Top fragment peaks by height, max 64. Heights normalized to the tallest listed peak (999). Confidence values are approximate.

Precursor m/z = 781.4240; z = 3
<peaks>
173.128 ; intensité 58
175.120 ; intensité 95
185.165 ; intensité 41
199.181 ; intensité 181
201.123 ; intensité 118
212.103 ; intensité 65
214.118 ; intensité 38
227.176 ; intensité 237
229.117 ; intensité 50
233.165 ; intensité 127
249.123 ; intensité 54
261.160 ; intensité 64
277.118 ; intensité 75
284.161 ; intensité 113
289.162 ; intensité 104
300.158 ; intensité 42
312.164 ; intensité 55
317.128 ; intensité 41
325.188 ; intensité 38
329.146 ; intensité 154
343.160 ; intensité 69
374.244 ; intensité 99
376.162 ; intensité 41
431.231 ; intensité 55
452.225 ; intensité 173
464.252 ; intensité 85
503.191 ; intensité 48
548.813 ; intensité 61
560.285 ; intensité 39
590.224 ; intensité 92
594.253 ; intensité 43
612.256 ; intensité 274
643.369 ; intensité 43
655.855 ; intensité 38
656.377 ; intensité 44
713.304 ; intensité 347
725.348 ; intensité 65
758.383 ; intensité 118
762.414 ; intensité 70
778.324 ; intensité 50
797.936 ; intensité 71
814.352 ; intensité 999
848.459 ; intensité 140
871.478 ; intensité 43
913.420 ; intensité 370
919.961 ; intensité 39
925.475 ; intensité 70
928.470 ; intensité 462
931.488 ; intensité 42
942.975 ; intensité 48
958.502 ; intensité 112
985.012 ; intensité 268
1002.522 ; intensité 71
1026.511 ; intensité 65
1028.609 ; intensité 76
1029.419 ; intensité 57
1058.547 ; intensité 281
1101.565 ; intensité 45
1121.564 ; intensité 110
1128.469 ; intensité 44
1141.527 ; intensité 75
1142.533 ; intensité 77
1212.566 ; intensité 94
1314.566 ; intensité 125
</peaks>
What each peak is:
175.120 → y1 +R
656.377 → y5
548.813 → y9++
655.855 → y11++ +VD
762.414 → y13++ +NV
797.936 → y14++ +A
848.459 → y15++ +T
928.470 → y16++ +C[Carbamidomethyl]
985.012 → y17++ +I
1058.547 → y18++ +F
227.176 → b2 +IL
374.244 → b3 +F
919.961 → y16-NH3++
199.181 → a2
Sequence: ILFIC[Carbamidomethyl]TANVVDTIPEPLRDR [99%]
PTMs: carbamidomethylation on C5 | Precursor mass error: +1.6 ppm | Share of listed intensity explained: 28% | Bonds covered: 10 of 19 | Protein match: Lon protease homolog (PSYICH_LOCUS650, A0A9P0G7C0) | Taxon: Psylliodes chrysocephalus | Observed mass: 2341.250 Da | Residues the ladder does not order: N8-V9, V10-D11, T12-E15, P16-D19

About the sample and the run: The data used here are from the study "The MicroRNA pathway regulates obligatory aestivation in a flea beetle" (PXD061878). Sample origin: Psylliodes chrysocephalus. Sample conditions: material: whole body, adult females (pool of 4). The peptides result from digestion with trypsin. Mass spectrometer Q Exactive, fragmentation HCD.